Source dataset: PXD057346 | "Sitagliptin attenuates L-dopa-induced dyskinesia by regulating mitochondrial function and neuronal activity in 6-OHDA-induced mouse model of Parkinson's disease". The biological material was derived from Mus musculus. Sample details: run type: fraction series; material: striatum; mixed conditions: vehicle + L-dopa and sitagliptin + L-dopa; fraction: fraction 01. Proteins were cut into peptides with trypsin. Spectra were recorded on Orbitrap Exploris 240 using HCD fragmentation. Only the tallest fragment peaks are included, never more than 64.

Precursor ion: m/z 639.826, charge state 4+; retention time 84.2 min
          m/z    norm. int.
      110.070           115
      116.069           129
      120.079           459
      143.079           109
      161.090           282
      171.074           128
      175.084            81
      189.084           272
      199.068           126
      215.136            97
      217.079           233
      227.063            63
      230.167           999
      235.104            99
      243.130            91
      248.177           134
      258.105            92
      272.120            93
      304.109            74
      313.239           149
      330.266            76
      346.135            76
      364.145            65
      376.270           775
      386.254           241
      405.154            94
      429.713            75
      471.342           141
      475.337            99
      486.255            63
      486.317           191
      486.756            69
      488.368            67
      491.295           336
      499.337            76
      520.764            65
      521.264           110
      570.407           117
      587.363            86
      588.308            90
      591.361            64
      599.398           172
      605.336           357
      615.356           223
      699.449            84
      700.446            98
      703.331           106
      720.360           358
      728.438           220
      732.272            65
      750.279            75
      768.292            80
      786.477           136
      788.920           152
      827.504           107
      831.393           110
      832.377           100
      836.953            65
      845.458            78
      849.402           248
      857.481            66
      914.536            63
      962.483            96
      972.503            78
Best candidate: TSTDFSEVIK[TMT6plex]QELEDNDK[TMT6plex]
Confidence: confident, 99%
Alternative assignments: nothing close
Elemental formula: C104[13C]8H180N24[15N]2O41 | Cleavages seen: 11 of 17 | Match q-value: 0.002 | From protein: Ankyrin-2 (Ank2, Q8C8R3) | Protein positions: 2095-2112 | Neutral mass: 2555.275 Da | Order not fixed by the main ion series: T1-S2, T3-D4, F5-E7, K10-E12
Matched peaks:
* 120.079 = immonium F
* 161.090 = a2
* 171.074 = b2-H2O
* 189.084 = b2
* 199.068 = internal TD-H2O
* 215.136 = internal EL-CO
* 217.079 = internal TD
* 230.167 = cleaved tag
* 235.104 = internal FS
* 243.130 = internal EL
* 258.105 = internal QE
* 272.120 = b3-H2O
* 304.109 = internal STD
* 346.135 = internal TDF-H2O
* 364.145 = internal TDF
* 376.270 = y1
* 405.154 = b4
* 471.342 = internal IK[TMT6plex]
* 486.317 = internal K[TMT6plex]Q
* 491.295 = y2
* 570.407 = internal VIK[TMT6plex]
* 588.308 = y3-NH3
* 599.398 = internal IK[TMT6plex]Q
* 605.336 = y3
* 615.356 = internal K[TMT6plex]QE
* 699.449 = internal EVIK[TMT6plex]
* 703.331 = y4-NH3
* 720.360 = y4
* 728.438 = internal IK[TMT6plex]QE
* 750.279 = b7-H2O
* 768.292 = b7
* 788.920 = y9(2+)
* 831.393 = y5-H2O
* 832.377 = y5-NH3
* 836.953 = y10-NH3(2+)
* 845.458 = y10(2+)
* 849.402 = y5
* 962.483 = y6